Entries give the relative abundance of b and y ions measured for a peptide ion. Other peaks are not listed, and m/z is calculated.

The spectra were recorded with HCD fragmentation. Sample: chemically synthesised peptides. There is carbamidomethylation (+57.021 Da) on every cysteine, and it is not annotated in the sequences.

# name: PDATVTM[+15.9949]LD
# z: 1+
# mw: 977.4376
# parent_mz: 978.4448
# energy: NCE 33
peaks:
m/z = 213.09 intensity = 41 assignment = b2;
m/z = 247.13 intensity = 5 assignment = y2;
m/z = 284.12 intensity = 100 assignment = b3;
m/z = 385.17 intensity = 95 assignment = b4;
m/z = 394.16 intensity = 18 assignment = y3;
m/z = 484.24 intensity = 38 assignment = b5;
m/z = 495.21 intensity = 32 assignment = y4;
m/z = 585.29 intensity = 29 assignment = b6;
m/z = 594.28 intensity = 8 assignment = y5;
m/z = 732.32 intensity = 22 assignment = b7;
m/z = 845.41 intensity = 9 assignment = b8

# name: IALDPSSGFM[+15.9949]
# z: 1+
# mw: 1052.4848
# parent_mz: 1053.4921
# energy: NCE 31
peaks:
m/z = 166.05 intensity = 16 assignment = y1;
m/z = 185.13 intensity = 9 assignment = b2;
m/z = 313.12 intensity = 13 assignment = y2;
m/z = 370.14 intensity = 7 assignment = y3;
m/z = 413.24 intensity = 12 assignment = b4;
m/z = 457.18 intensity = 19 assignment = y4;
m/z = 544.21 intensity = 5 assignment = y5;
m/z = 597.32 intensity = 3 assignment = b6;
m/z = 641.26 intensity = 100 assignment = y6;
m/z = 684.36 intensity = 5 assignment = b7;
m/z = 741.38 intensity = 5 assignment = b8;
m/z = 756.29 intensity = 13 assignment = y7;
m/z = 869.37 intensity = 2 assignment = y8;
m/z = 888.45 intensity = 8 assignment = b9;
m/z = 940.41 intensity = 2 assignment = y9

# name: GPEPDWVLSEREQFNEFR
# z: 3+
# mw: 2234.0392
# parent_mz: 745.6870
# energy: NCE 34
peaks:
m/z = 155.08 intensity = 40 assignment = b2;
m/z = 175.12 intensity = 13 assignment = y1;
m/z = 284.12 intensity = 15 assignment = b3;
m/z = 322.19 intensity = 17 assignment = y2;
m/z = 451.23 intensity = 1 assignment = y3;
m/z = 563.28 intensity = 6 assignment = y8++;
m/z = 627.80 intensity = 1 assignment = y9++;
m/z = 671.31 intensity = 12 assignment = y10++;
m/z = 712.34 intensity = 2 assignment = y5;
m/z = 727.85 intensity = 24 assignment = y11++;
m/z = 777.39 intensity = 19 assignment = y12++;
m/z = 840.40 intensity = 3 assignment = y6;
m/z = 870.43 intensity = 48 assignment = y13++;
m/z = 927.94 intensity = 18 assignment = y14++;
m/z = 969.44 intensity = 3 assignment = y7;
m/z = 976.47 intensity = 100 assignment = y15++;
m/z = 1040.99 intensity = 13 assignment = y16++

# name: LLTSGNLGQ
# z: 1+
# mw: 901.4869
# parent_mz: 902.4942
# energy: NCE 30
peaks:
m/z = 147.08 intensity = 58 assignment = y1;
m/z = 204.10 intensity = 41 assignment = y2;
m/z = 227.18 intensity = 31 assignment = b2;
m/z = 317.18 intensity = 52 assignment = y3;
m/z = 328.22 intensity = 33 assignment = b3;
m/z = 575.28 intensity = 38 assignment = y6;
m/z = 586.32 intensity = 100 assignment = b6;
m/z = 676.33 intensity = 33 assignment = y7;
m/z = 699.40 intensity = 64 assignment = b7;
m/z = 756.43 intensity = 30 assignment = b8

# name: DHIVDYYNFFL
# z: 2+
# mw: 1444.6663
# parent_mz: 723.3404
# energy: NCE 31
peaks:
m/z = 132.10 intensity = 20 assignment = y1;
m/z = 253.09 intensity = 31 assignment = b2;
m/z = 279.17 intensity = 80 assignment = y2;
m/z = 366.18 intensity = 40 assignment = b3;
m/z = 453.70 intensity = 5 assignment = b7++;
m/z = 465.25 intensity = 24 assignment = b4;
m/z = 510.72 intensity = 9 assignment = b8++;
m/z = 580.27 intensity = 47 assignment = b5;
m/z = 584.26 intensity = 13 assignment = b9++;
m/z = 743.34 intensity = 79 assignment = b6;
m/z = 906.40 intensity = 53 assignment = b7;
m/z = 1020.44 intensity = 100 assignment = b8;
m/z = 1167.51 intensity = 67 assignment = b9

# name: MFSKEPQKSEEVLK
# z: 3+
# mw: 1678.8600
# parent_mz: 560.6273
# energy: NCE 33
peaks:
m/z = 147.11 intensity = 31 assignment = y1;
m/z = 260.20 intensity = 19 assignment = y2;
m/z = 279.12 intensity = 21 assignment = b2;
m/z = 359.27 intensity = 7 assignment = y3;
m/z = 366.15 intensity = 4 assignment = b3;
m/z = 416.74 intensity = 4 assignment = y7++;
m/z = 488.31 intensity = 6 assignment = y4;
m/z = 494.24 intensity = 3 assignment = b4;
m/z = 529.30 intensity = 28 assignment = y9++;
m/z = 593.82 intensity = 6 assignment = y10++;
m/z = 617.35 intensity = 5 assignment = y5;
m/z = 623.29 intensity = 9 assignment = b5;
m/z = 657.87 intensity = 13 assignment = y11++;
m/z = 661.31 intensity = 4 assignment = b11++;
m/z = 701.38 intensity = 100 assignment = y12++;
m/z = 704.38 intensity = 26 assignment = y6;
m/z = 710.84 intensity = 4 assignment = b12++;
m/z = 774.92 intensity = 72 assignment = y13++;
m/z = 832.48 intensity = 13 assignment = y7;
m/z = 848.40 intensity = 3 assignment = b7;
m/z = 960.54 intensity = 2 assignment = y8;
m/z = 1057.59 intensity = 36 assignment = y9;
m/z = 1186.63 intensity = 6 assignment = y10

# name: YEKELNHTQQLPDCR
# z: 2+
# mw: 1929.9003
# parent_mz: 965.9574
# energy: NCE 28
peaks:
m/z = 175.12 intensity = 6 assignment = y1;
m/z = 335.15 intensity = 100 assignment = y2;
m/z = 421.21 intensity = 6 assignment = b3;
m/z = 547.23 intensity = 66 assignment = y4;
m/z = 550.25 intensity = 12 assignment = b4;
m/z = 660.31 intensity = 10 assignment = y5;
m/z = 663.33 intensity = 9 assignment = b5;
m/z = 755.86 intensity = 9 assignment = y12++;
m/z = 788.37 intensity = 9 assignment = y6;
m/z = 819.90 intensity = 26 assignment = y13++;
m/z = 884.43 intensity = 9 assignment = y14++;
m/z = 914.44 intensity = 11 assignment = b7;
m/z = 916.43 intensity = 20 assignment = y7;
m/z = 1015.48 intensity = 10 assignment = b8;
m/z = 1017.48 intensity = 30 assignment = y8;
m/z = 1154.54 intensity = 24 assignment = y9;
m/z = 1268.58 intensity = 22 assignment = y10;
m/z = 1271.60 intensity = 9 assignment = b10;
m/z = 1381.66 intensity = 12 assignment = y11;
m/z = 1384.69 intensity = 31 assignment = b11;
m/z = 1596.77 intensity = 33 assignment = b13

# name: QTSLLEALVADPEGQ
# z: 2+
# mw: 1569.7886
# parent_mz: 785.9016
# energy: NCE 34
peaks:
m/z = 147.08 intensity = 17 assignment = y1;
m/z = 204.10 intensity = 23 assignment = y2;
m/z = 230.11 intensity = 7 assignment = b2;
m/z = 317.15 intensity = 3 assignment = b3;
m/z = 333.14 intensity = 5 assignment = y3;
m/z = 430.19 intensity = 100 assignment = y4;
m/z = 543.31 intensity = 4 assignment = b5;
m/z = 545.22 intensity = 21 assignment = y5;
m/z = 616.26 intensity = 5 assignment = y6;
m/z = 672.36 intensity = 4 assignment = b6;
m/z = 715.33 intensity = 6 assignment = y7;
m/z = 743.39 intensity = 11 assignment = b7;
m/z = 856.48 intensity = 6 assignment = b8;
m/z = 955.55 intensity = 2 assignment = b9